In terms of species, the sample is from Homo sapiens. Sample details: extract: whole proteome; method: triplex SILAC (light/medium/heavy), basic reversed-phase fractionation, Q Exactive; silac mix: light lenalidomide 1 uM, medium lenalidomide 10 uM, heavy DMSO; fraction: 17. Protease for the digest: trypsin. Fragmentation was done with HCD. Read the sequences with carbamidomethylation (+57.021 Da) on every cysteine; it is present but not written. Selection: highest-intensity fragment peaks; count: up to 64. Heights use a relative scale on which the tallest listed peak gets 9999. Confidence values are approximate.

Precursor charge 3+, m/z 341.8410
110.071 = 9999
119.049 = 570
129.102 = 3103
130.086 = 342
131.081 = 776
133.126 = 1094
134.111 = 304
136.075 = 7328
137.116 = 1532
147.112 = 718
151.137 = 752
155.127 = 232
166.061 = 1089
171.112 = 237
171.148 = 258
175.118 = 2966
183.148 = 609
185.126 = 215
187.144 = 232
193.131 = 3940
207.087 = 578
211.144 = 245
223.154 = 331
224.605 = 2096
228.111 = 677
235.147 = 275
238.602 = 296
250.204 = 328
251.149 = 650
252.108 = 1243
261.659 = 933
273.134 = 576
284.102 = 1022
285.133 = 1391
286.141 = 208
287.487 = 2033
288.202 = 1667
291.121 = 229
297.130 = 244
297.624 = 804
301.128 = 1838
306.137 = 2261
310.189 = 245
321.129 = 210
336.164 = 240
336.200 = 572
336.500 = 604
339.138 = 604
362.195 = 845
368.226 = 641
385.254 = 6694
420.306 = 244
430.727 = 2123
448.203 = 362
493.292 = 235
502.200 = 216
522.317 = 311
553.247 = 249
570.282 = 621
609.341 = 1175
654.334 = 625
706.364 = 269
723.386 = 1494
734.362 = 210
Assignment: YHNSHPLR [99%]
PTMs: none
Chemical formula: C45H66N16O12
Calculated mass: 1022.5046 Da
Measured neutral mass: 1022.501 Da
Explained peaks: {"immonium H": 110.071, "immonium Y": 136.075, "y1": 175.118, "PL-28 internal": 183.148, "y3(2+)": 193.131, "PL internal": 211.144, "HN internal": 252.108, "y4(2+)": 261.659, "a2": 273.134, "y7(3+)": 287.487, "y2": 288.202, "b2": 301.128, "HNS-18 internal": 321.129, "parent-17(3+)": 336.164, "HNS internal": 339.138, "y6(2+)": 362.195, "y3-17": 368.226, "y3": 385.254, "y7(2+)": 430.727, "b4": 502.200, "y4": 522.317, "y5": 609.341, "y6-17": 706.364, "y6": 723.386}